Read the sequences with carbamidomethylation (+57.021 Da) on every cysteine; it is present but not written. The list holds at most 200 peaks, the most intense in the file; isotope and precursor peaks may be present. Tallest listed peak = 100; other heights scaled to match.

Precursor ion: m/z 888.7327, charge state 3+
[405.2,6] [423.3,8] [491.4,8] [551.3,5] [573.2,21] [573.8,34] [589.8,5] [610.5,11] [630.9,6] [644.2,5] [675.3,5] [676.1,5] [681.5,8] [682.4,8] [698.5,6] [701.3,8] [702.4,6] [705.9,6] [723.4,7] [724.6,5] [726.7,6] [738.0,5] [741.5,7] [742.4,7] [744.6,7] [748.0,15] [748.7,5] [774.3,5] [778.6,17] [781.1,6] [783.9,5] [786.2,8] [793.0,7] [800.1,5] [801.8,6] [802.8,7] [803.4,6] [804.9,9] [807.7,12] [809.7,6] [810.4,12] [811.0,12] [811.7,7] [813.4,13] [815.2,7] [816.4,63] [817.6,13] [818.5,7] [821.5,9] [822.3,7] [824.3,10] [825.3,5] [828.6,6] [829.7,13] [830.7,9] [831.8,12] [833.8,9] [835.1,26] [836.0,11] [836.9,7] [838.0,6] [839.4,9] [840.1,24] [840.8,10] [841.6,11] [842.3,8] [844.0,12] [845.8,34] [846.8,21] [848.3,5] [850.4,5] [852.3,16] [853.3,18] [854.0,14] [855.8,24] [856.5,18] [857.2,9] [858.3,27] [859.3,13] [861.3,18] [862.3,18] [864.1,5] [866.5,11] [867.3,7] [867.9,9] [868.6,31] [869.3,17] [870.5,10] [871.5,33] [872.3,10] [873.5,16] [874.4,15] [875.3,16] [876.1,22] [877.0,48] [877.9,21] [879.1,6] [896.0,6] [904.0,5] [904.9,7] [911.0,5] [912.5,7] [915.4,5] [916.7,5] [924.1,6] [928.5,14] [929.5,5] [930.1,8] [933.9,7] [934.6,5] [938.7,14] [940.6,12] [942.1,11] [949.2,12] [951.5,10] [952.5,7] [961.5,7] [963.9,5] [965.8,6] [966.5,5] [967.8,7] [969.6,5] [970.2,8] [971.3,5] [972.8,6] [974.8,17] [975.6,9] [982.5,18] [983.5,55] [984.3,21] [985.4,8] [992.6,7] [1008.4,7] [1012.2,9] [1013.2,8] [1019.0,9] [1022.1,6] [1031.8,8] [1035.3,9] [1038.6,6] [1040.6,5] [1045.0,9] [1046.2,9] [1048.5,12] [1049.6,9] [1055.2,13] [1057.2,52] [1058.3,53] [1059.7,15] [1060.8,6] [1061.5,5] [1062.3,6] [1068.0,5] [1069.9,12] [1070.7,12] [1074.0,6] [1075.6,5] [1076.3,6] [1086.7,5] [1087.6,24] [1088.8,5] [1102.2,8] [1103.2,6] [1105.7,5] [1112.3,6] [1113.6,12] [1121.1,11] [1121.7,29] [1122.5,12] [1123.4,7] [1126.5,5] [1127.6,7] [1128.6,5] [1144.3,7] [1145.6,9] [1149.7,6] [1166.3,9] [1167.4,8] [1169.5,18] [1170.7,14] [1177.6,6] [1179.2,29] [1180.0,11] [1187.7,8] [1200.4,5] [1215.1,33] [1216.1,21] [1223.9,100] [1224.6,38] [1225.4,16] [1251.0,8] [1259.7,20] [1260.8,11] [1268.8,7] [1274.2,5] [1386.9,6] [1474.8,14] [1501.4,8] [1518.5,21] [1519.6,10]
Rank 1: CFDKFCANTCVDCRKPISADAK picked at isotope +1
Match confidence: 0.70
Alternatives: CFDKFCAN(deam)TCVDCRKPISADAK (confidence 0.10); none of these (confidence 0.20)
Neutral mass: 2663.176 Da (M+1 peak)
Annotation, taking the likeliest candidate:
- 491.4: y5
- 551.3: b4
- 573.8: y10++
- 701.3: y7
- 811.0: y14++
- 816.4: b20+++
- 840.1: b13++ or b21+++
- 858.3: b6
- 859.3: b6 M+1
- 867.9: y15++
- 983.5: y17++
- 1057.2: y18++
- 1121.1: y19++
- 1145.6: y10
- 1166.3: b19++
- 1223.9: b20++
- 1518.5: b12

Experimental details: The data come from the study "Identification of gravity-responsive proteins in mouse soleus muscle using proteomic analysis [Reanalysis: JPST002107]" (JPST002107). Sampled organism(s): Mus musculus. Protease for the digest: trypsin. MS instrument: LTQ Orbitrap Elite | fragmentation: CID. Fragment tolerance: 0.5 m/z.